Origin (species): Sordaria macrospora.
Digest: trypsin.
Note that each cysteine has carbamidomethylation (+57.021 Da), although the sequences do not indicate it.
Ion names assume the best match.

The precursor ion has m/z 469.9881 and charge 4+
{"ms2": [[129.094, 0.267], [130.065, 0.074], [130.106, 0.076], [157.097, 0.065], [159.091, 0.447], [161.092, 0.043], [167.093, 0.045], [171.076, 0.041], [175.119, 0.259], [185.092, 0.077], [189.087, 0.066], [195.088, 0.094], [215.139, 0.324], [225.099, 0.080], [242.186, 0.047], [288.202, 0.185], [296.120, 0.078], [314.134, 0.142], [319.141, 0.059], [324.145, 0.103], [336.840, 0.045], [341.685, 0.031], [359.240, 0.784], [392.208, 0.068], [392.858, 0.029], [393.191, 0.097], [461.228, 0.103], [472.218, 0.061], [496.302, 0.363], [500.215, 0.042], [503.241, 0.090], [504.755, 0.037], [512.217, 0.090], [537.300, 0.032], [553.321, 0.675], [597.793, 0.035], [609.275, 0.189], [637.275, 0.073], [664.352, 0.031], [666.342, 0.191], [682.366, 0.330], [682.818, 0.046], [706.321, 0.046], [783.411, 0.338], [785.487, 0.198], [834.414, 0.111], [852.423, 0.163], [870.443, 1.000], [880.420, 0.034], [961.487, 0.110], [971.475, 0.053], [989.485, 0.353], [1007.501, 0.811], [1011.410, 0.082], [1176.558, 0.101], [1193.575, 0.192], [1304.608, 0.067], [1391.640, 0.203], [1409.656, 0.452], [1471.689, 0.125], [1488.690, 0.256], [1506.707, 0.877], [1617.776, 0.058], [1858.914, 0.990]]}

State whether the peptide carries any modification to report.
No modifications to list.

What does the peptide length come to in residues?
Length: 16 residues.

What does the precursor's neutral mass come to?
1875.923 Da, found by subtracting 1.00728 from the m/z and multiplying the difference by 4.

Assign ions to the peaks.
175.119  y1 +R
288.202  y2 +L
359.240  y3 +A
496.302  y4 +H
553.321  y5 +G
682.366  y6 +E
341.685  y6++
783.411  y7 +T
392.208  y7++
1193.575  y10 +WHS
1409.656  y12 +SE
1506.707  y13 +P
870.443  b7
1007.501  b8 +H
664.352  y6-H2O
1176.558  y10-NH3
1304.608  y11-H2O
1391.640  y12-H2O
1488.690  y13-H2O
1617.776  y14-NH3
537.300  b5-H2O
666.342  b6-H2O
852.423  b7-H2O
989.485  b8-H2O
682.818  b12-NH3++
215.139  a2
157.097  PS-CO internal
161.092  ST-CO internal
167.093  GH-CO internal
171.076  ST-H2O internal
185.092  PS internal
189.087  ST internal
195.088  GH internal
225.099  HS internal
242.186  LK internal
314.134  PSE internal
324.145  WH internal
500.215  PSEW internal
637.275  PSEWH internal
159.091  Imm-W

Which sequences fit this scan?
1) ELKPSEWHSTEGHALR | firm

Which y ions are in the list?
y1, y2, y3, y4, y5, y6, y7, y10, y12 and y13.

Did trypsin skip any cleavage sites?
Count: 0.

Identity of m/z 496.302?
For m/z 496.302, the assignment is y4: the last 4 residues (HALR), charge 1+.